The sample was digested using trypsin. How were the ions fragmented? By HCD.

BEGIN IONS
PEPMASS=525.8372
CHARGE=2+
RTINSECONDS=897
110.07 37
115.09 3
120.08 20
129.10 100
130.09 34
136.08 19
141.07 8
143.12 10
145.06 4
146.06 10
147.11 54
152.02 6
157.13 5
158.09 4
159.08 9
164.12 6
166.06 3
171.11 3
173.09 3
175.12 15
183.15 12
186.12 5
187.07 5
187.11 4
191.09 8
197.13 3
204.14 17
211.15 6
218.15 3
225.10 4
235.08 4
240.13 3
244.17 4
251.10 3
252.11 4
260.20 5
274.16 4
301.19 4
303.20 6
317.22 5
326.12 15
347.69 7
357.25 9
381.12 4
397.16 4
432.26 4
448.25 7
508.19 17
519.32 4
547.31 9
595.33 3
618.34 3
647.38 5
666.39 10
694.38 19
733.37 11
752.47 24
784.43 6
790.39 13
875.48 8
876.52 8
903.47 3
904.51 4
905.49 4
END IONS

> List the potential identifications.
{"AVKPVVVGGPK": "very high"}

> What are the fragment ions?
| m/z | ion |
|---|---|
| 147.11 | y1 |
| 244.17 | y2 |
| 301.19 | y3 |
| 752.47 | y8 |
| 171.11 | b2 |
| 129.10 | y1-H2O |
| 130.09 | y1-NH3 |
| 143.12 | a2 |

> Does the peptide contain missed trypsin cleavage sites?
Count: 0.

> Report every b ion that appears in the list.
b2.